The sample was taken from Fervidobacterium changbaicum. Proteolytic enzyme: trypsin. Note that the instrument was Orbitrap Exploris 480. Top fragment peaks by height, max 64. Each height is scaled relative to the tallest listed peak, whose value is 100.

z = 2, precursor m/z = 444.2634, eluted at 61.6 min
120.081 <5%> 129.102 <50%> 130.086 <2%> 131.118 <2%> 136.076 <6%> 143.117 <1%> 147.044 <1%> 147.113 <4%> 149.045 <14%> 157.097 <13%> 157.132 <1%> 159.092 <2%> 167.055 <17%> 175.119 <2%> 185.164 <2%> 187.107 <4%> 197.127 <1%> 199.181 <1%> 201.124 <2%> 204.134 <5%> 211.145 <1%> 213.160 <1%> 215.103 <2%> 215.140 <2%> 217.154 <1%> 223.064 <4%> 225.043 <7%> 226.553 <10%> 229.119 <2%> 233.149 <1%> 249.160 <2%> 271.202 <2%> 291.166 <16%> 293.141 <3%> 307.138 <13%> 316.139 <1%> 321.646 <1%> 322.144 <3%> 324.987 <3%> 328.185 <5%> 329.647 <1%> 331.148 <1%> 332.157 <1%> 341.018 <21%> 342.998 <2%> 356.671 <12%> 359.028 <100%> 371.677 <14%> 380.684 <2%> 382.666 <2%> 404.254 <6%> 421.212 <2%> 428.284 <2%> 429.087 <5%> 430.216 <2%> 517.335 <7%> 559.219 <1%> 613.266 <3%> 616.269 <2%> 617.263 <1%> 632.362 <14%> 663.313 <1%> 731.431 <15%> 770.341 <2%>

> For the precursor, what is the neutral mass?
The neutral mass is 886.512 Da, from (m/z − 1.00728) × 2.

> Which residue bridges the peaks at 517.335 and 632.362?
The distance between the peaks is 115.027, which fits the residue mass of aspartate (D), 115.027.

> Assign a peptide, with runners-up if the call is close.
GVVDLISGK
Posterior probability: 99%

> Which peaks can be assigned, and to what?
129.102 (a2), 130.086 (y1-NH3), 147.113 (y1), 157.097 (b2), 187.107 (y2-NH3), 204.134 (y2), 291.166 (y3), 328.185 (int VDL), 404.254 (y4), 517.335 (y5), 632.362 (y6), 731.431 (y7)